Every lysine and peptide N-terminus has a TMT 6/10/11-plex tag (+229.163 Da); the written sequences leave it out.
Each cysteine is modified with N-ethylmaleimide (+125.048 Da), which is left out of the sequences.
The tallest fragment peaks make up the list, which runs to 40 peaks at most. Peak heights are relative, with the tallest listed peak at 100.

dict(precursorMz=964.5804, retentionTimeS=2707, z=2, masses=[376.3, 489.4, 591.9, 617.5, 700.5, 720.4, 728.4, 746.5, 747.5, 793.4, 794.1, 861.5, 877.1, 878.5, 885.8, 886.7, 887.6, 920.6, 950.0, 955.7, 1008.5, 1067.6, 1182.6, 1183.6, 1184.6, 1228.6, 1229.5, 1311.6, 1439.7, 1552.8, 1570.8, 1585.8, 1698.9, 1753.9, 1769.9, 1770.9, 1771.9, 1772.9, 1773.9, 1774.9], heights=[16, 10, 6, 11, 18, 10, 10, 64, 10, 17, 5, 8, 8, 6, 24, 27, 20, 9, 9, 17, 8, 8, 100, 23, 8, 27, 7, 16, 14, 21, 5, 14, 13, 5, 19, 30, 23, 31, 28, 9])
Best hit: IKGYFDEQLK, very strong, 99%
PTMs: only the fixed ones; Elemental formula: C82[13C]12H149N16[15N]3O23; Error: +3.9 ppm; Explained intensity: 62%; Cleavages seen: 8 of 9; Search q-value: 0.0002; From protein: Large ribosomal subunit protein mL49 (Mrpl49, Q9CQ40); Location: 149-158; Stretches of unproven order: G3-Y4
Assigned peaks: 376.3 y(1) | 489.4 y(2) | 617.5 y(3) | 746.5 y(4) | 861.5 y(5) | 1008.5 y(6) | 1228.6 y(8) | 1585.8 y(9) | 793.4 y(9)++ | 700.5 b(2) | 920.6 b(4) | 1067.6 b(5) | 1182.6 b(6) | 591.9 b(6)++ | 1311.6 b(7) | 1439.7 b(8) | 720.4 b(8)++ | 1552.8 b(9) | 728.4 y(4)-H2O | 955.7 parent-H2O++ | 747.5 y(4) iso1 | 1183.6 b(6) iso1 | 1229.5 y(8) iso1

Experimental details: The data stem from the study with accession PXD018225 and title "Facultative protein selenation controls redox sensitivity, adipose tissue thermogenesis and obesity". The sample comes from Mus musculus. Protein cleavage by trypsin. Instrument = LTQ Orbitrap Velos; fragmentation = CID. The fragment scans are low resolution (about ±0.5 m/z).